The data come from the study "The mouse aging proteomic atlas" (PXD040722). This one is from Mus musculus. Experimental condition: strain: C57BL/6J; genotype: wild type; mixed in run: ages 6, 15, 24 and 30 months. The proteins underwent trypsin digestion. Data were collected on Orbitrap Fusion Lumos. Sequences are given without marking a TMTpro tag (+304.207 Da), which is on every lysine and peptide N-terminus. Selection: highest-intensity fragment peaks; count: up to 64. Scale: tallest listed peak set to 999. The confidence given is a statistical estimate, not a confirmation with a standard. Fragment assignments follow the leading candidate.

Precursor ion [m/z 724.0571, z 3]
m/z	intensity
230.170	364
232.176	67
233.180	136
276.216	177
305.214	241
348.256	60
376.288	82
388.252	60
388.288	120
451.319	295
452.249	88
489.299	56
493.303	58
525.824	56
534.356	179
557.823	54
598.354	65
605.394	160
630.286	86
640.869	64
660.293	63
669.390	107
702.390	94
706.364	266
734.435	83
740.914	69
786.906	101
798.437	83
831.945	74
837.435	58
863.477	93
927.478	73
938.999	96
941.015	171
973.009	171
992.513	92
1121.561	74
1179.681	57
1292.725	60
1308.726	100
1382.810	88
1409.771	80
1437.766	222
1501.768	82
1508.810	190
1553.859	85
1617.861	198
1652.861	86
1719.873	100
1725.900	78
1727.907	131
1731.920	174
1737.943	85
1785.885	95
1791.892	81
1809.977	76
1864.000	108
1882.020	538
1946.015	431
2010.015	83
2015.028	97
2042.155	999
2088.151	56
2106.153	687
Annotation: 451.32 (y1 +K), 598.35 (y2 +M(+15.99)), 669.39 (y3 +A), 798.44 (y4 +E), 927.48 (y5 +E), 1617.86 (y8 +KEE), 452.25 (b1 +M(+15.99)), 493.30 (b3++ +TK), 557.82 (b4++ +E), 1501.77 (b7 +EEE), 786.91 (b8++ +A), 534.36 (y2-CH4SO), 605.39 (y3-CH4SO), 734.44 (y4-CH4SO), 863.48 (y5-CH4SO), 1121.56 (y7-CH4SO), 1553.86 (y8-CH4SO), 489.30 (b2-CH4SO), 1179.68 (b5-CH4SO), 1308.73 (b6-CH4SO), 1437.77 (b7-CH4SO), 1508.81 (b8-CH4SO), 305.21 (whole tag)
Candidate: M(+15.99)TKEEEEAM(+15.99)K (prob. 0.90)
Modified residues: oxidation on M1 and oxidation on M9; Protein: Sodium/glucose cotransporter 1 (Slc5a1, Q8C3K6); Precursor neutral mass: 2169.149 Da; Order taken from the database: none